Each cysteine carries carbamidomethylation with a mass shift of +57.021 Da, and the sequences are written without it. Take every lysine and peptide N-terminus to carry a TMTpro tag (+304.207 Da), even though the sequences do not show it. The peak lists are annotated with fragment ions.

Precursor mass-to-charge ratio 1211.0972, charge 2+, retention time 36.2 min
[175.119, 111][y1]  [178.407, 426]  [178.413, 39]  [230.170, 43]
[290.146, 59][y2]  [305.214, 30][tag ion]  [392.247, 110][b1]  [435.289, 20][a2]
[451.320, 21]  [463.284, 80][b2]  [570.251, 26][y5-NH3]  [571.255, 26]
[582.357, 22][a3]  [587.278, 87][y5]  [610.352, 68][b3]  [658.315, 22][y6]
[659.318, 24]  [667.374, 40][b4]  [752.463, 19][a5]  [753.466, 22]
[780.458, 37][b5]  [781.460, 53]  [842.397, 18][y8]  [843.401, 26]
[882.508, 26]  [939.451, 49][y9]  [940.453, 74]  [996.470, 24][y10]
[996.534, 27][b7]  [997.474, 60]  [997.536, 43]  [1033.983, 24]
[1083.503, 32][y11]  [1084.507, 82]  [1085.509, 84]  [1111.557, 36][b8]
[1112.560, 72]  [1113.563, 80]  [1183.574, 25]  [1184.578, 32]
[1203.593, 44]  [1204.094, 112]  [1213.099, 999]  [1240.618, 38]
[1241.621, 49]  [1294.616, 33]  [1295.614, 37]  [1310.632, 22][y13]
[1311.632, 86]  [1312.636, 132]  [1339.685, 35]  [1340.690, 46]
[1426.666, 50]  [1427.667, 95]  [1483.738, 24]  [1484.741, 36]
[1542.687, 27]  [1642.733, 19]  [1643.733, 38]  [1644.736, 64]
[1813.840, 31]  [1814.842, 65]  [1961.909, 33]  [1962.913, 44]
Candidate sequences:
#1 SAFGLTDDQVSGPPSAPAEDR (99%)
Chemical formula: C97[13C]7H162N26[15N]2O38
Theoretical neutral mass: 2420.1780 Da
Protein match: Protein TFG (TFG, Q92734)
Protein positions: 183-203
Organism: Homo sapiens
Observed mass: 2420.180 Da
Peptide ends: one end was not made by the enzyme
Residues the ladder does not order: T6-D7, Q9-V10, P14-S15, P17-E19

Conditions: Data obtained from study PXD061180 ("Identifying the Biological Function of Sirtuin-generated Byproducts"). Source species: Homo sapiens. Experimental condition: strain: HCT116; material: cell lysate; extract: soluble fraction after 48-58 °C heat gradient; multiplexed treatments: water control, O-acetyl-ADP-ribose, ADP-ribose, nicotinamide, NAD, AMP (1 mM each). The proteins underwent trypsin digestion. MS/MS on Orbitrap Fusion Lumos, fragmentation by HCD.